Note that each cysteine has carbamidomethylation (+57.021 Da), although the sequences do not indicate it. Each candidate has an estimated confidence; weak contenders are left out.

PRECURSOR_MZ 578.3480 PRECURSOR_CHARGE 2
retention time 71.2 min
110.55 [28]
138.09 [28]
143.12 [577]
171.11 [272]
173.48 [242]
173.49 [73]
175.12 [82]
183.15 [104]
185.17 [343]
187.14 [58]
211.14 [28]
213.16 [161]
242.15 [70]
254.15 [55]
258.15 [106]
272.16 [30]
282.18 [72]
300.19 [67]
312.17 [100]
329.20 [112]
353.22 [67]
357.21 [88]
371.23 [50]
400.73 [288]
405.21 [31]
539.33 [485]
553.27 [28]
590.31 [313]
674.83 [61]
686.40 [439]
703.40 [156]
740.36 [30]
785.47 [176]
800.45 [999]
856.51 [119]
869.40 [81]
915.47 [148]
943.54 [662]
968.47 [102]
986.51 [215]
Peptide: VISAVFPIPGR
Reliability: firm, 99%
Modified residues: none
Formula: C55H90N14O13
Share of listed intensity explained: 46%
Protein: Conserved domain protein (DVU_0907, Q72DM2)
Location: 314-324
Measured neutral mass: 1154.681 Da
Order taken from the database: V1-I2, P7-I8, P9-G10
Annotation:
m/z 943.54: y9
m/z 539.33: y5
m/z 686.40: y6
m/z 185.17: a2
m/z 785.47: y7
m/z 213.16: b2
m/z 856.51: y8
m/z 329.20: y3
m/z 258.15: int. SAV
m/z 183.15: int. PI-CO
m/z 312.17: y3-NH3
m/z 175.12: y1
m/z 282.18: b3-H2O
m/z 353.22: b4-H2O
m/z 300.19: b3
m/z 254.15: int. ISA-H2O
m/z 371.23: b4
m/z 405.21: int. SAVF
m/z 272.16: int. ISA
m/z 211.14: int. PI
Looks chimeric with: GIADPLGMAGVR, 2+, precursor 578.81. Ions: b2 171.11, b3 242.15, y6 590.31, y7 703.40, y8 800.45, y9 915.47, y10 986.51

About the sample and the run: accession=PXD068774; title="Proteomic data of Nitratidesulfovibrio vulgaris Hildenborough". The sample under study is from Nitratidesulfovibrio vulgaris str. Hildenborough. Conditions of this sample: strain: Hildenborough DSM 644; material: whole cell pellet; treatment: no sulfamethoxazole; dose: 0 µM; medium: hydrogen, acetate, sulfate; time: day 31, late stationary phase; extract: tryptic digest of crude extract. The peptides come from proteins digested with trypsin. Instrument: Orbitrap Fusion (fragmentation by HCD).